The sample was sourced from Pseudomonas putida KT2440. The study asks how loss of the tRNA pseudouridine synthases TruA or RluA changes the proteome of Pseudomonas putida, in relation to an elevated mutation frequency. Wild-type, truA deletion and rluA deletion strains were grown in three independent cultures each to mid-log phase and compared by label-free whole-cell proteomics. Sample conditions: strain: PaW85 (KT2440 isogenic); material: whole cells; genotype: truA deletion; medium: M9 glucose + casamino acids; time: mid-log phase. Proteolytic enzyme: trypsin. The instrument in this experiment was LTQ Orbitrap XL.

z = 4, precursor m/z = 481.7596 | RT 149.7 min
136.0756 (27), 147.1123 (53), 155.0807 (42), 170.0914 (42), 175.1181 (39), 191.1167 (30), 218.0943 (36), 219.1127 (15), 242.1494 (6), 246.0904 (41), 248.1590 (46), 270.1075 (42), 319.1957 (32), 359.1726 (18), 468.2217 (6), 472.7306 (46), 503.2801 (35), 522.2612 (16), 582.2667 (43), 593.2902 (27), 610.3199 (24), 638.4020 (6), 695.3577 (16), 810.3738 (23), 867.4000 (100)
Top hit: NMIQVDLKGTTLQYATK (prob. 90%)
PTMs: none; Precursor error: -2.2 ppm; Cleavages seen: 6 of 16; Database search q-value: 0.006; Measured neutral mass: 1923.009 Da; Order not fixed by the main ion series: N1-M2, Q4-L12, Q13-Y14
Fragment assignments: y1 147.1123, y2 248.1590, b2 246.0904, a2 218.0943, y3 319.1957, immonium Y 136.0756, y5-NH3 593.2902, y5 610.3199, b3 359.1726